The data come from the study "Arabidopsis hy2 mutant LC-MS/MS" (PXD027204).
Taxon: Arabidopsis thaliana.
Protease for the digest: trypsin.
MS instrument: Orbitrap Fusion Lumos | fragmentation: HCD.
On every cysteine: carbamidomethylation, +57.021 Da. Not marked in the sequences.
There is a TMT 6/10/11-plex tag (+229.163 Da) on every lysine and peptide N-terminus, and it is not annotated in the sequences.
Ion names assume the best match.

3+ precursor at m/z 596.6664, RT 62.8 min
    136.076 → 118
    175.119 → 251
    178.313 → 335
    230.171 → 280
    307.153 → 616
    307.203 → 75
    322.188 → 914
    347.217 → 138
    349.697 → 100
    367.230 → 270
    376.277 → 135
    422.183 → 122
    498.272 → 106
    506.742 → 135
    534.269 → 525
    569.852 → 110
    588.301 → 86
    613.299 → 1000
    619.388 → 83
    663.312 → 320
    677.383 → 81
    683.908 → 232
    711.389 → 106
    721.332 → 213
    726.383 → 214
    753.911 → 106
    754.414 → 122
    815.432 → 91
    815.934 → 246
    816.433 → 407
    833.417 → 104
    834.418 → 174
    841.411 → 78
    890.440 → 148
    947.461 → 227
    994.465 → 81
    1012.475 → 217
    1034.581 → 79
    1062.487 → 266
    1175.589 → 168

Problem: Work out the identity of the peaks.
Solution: y1 175.119, y3 422.183, y6 721.332, y7 834.418, y10 1175.589, y10++ 588.301, b3++ 307.203, b8++ 569.852, b9++ 619.388, b10++ 683.908, b4-NH3++ 347.217, tag ion 230.171

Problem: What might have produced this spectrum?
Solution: LNRPPFIAVESCR, probability 0.99